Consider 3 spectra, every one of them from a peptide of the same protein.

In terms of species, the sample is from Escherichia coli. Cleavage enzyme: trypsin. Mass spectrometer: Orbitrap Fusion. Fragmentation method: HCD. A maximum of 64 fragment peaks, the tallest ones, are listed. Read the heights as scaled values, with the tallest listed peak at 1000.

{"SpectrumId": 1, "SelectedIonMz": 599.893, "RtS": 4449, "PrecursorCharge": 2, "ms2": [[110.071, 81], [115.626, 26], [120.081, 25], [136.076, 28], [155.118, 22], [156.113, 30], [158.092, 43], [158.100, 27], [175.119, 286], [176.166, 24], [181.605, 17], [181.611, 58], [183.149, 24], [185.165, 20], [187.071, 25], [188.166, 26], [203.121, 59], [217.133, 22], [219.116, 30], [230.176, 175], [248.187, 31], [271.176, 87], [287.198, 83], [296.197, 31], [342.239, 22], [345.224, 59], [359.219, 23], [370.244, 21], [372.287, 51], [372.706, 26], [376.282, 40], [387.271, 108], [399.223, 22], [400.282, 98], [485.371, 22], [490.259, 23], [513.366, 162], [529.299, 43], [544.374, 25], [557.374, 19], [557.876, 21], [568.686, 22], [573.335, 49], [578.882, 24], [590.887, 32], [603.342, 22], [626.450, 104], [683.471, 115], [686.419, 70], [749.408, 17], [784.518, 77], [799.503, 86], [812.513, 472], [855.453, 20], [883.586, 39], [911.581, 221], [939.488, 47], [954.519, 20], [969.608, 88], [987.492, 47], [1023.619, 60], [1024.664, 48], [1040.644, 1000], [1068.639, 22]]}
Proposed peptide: [+229.1629]-GLLLGEVIR 0.99
Matched peaks: y(1)-NH3 = 158.092, y(1) = 175.119, GE internal = 187.071, y(2)-NH3 = 271.176, y(3)-NH3 = 370.244, a(2) = 372.287, y(3) = 387.271, LGEV internal = 399.223, b(2) = 400.282, a(3) = 485.371, b(3) = 513.366, y(5) = 573.335, p-H2O++ = 590.887, b(4) = 626.450, b(5) = 683.471, y(6) = 686.419, a(6) = 784.518, y(7) = 799.503, b(6) = 812.513, a(7) = 883.586, b(7) = 911.581, b(8) = 1024.664

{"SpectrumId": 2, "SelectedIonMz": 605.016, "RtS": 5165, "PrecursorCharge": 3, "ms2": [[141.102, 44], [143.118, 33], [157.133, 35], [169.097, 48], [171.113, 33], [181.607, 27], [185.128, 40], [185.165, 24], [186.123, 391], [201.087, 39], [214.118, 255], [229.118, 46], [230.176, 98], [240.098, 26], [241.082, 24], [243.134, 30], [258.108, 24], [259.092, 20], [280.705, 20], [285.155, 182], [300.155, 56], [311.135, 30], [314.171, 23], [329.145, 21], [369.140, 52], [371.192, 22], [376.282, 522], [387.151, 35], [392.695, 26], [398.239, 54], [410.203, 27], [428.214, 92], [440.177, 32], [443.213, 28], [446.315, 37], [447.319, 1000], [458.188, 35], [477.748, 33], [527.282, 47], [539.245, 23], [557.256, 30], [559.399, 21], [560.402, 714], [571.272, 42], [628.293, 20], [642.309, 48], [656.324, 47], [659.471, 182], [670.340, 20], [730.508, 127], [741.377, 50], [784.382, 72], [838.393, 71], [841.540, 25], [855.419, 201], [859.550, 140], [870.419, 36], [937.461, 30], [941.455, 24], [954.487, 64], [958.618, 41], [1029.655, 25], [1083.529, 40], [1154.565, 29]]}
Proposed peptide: NVALEEQAVEAVLAK[+229.1629] 0.99
Matched peaks: VA-CO internal = 143.118, AL-CO internal = 157.133, VA internal = 171.113, AL internal = 185.128, a(2) = 186.123, EA internal = 201.087, b(2) = 214.118, VE internal = 229.118, EQ-H2O internal = 240.098, EE-H2O internal = 241.082, LE internal = 243.134, EQ internal = 258.108, EE internal = 259.092, y(3)++ = 280.705, b(3) = 285.155, AVE internal = 300.155, EQA-H2O internal = 311.135, ALE internal = 314.171, EQA internal = 329.145, EEQ-H2O internal = 369.140, AVEA internal = 371.192, y(1) = 376.282, EEQ internal = 387.151, b(4) = 398.239, EQAV internal = 428.214, ALEE internal = 443.213, y(2) = 447.319, EEQA internal = 458.188, b(5) = 527.282, y(3) = 560.402, b(6) = 656.324, y(4) = 659.471, y(5) = 730.508, b(7) = 784.382, b(8)-NH3 = 838.393, y(6)-H2O = 841.540, b(8) = 855.419, y(6) = 859.550, b(9)-NH3 = 937.461, b(9) = 954.487, y(7) = 958.618, y(8) = 1029.655, b(10) = 1083.529, b(11) = 1154.565

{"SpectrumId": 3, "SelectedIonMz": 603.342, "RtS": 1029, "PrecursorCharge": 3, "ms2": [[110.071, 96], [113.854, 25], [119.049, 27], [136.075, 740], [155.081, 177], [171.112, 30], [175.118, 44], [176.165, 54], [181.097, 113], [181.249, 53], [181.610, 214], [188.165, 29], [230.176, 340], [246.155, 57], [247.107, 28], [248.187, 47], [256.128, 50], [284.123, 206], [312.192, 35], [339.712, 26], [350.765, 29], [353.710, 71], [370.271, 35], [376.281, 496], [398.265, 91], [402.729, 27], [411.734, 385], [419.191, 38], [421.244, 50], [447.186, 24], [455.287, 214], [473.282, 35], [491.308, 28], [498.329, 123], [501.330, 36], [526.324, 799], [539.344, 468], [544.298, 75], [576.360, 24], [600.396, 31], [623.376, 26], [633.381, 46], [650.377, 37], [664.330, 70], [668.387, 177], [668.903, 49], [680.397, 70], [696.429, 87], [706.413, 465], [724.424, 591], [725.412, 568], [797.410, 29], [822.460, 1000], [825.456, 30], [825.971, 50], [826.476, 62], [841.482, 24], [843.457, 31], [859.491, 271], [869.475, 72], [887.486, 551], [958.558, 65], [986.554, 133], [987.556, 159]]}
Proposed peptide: [+229.1629]-PAGAPTYVPGEYK[+229.1629] 0.99
Matched peaks: immonium Y = 136.075, PG internal = 155.081, a(2) = 370.271, y(1) = 376.281, b(2) = 398.265, y(5)-H2O++ = 402.729, y(5)++ = 411.734, b(3) = 455.287, a(4) = 498.329, b(4) = 526.324, y(2) = 539.344, b(5) = 623.376, y(3)-H2O = 650.377, y(3) = 668.387, a(6) = 696.429, b(6)-H2O = 706.413, b(6) = 724.424, y(4) = 725.412, y(5) = 822.460, a(7) = 859.491, b(7)-H2O = 869.475, b(7) = 887.486, a(8) = 958.558, b(8) = 986.554, b(8) isotope = 987.556

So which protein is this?
Trigger factor (tig, P0A851).

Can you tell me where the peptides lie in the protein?
PAGAPTYVPGEYK (86-98), GLLLGEVIR (348-356), NVALEEQAVEAVLAK (400-414).

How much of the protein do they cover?
Coverage by residue: 37 of 432 (9%).